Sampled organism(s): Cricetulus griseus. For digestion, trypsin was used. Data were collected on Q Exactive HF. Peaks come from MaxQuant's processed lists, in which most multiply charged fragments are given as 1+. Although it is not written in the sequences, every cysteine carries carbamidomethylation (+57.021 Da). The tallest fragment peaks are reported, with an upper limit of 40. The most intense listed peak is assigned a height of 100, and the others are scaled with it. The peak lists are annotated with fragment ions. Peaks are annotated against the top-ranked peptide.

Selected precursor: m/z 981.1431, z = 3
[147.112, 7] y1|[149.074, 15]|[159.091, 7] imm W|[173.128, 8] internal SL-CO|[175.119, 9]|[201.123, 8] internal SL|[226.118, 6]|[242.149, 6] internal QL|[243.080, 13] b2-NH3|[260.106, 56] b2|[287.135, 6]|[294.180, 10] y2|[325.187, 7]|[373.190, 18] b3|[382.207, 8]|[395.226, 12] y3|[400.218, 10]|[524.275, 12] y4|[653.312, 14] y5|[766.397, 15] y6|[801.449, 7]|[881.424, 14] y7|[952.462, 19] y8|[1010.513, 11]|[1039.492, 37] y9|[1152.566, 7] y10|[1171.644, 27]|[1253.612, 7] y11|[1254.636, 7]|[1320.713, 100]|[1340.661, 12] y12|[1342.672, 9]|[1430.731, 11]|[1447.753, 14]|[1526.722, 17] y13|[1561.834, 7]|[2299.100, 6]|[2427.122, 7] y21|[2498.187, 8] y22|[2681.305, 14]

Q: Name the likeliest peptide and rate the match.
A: MQLAAESLQEADKWSTLSADIEETFK
How sure: 0.99
Not ruled out: none in contention

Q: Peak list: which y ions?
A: y1, y2, y3, y4, y5, y6, y7, y8, y9, y10, y11, y12, y13, y21 and y22.

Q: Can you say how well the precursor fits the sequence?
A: The calculated value is m/z 981.1427, and the resulting error is +0.4 ppm.

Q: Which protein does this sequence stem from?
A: Conserved oligomeric Golgi complex subunit 7 (Cog7, A0A8C2N0L6), residues 118 to 143 (not unique: other genes encoding it, 2).